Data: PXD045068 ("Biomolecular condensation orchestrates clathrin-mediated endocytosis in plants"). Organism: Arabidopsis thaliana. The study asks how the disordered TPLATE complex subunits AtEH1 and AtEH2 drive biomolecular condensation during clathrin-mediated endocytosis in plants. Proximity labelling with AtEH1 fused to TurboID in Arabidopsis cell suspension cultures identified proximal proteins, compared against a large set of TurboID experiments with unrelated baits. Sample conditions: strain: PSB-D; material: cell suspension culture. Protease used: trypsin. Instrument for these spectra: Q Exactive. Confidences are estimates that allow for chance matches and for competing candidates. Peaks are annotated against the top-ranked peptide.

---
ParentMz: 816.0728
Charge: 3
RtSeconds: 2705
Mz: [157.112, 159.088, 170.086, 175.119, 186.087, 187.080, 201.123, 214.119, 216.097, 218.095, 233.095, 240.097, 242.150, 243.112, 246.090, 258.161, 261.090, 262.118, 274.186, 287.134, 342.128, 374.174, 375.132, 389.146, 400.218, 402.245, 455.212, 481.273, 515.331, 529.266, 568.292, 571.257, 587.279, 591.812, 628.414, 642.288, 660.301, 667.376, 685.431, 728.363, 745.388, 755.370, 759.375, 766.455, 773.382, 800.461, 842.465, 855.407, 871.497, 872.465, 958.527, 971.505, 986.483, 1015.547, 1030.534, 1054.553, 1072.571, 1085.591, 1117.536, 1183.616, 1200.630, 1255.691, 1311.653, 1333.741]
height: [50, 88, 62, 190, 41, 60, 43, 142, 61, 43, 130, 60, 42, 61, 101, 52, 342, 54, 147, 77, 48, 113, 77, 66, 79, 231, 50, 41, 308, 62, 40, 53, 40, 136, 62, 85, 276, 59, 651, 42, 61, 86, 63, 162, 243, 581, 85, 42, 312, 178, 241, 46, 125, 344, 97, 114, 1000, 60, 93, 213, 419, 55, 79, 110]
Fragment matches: {"175.12": "y1", "186.09": "int. QG", "201.12": "int. LS", "214.12": "int. VN", "216.10": "int. SQ", "218.10": "int. NM-CO", "233.10": "a2", "242.15": "int. LQ", "246.09": "int. NM", "261.09": "b2", "274.19": "y2", "287.13": "int. SQA", "374.17": "b3", "375.13": "int. NME", "389.15": "int. MEQ", "400.22": "int. LSQA", "402.25": "y3", "515.33": "y4", "571.26": "b5-H2O", "591.81": "y12-H2O^2", "628.41": "y5", "642.29": "b6-H2O", "660.30": "b6", "685.43": "y6", "745.39": "a7", "755.37": "b7-H2O", "773.38": "b7", "800.46": "y7", "871.50": "y8", "958.53": "y9", "1015.55": "y10", "1054.55": "y11-H2O", "1072.57": "y11", "1117.54": "b10", "1183.62": "y12-NH3", "1200.63": "y12", "1311.65": "y13-H2O"}
Putative IDs:
1) MELSQAIVNMEQGGSADGLLQVR (prob. 99%)
Molecular formula: C101H172N30O36S2
Calculated monoisotopic mass: 2445.1992 Da
Mass error: -1.1 ppm
Intensity explained: 79%
Backbone bonds with an ion: 17 of 22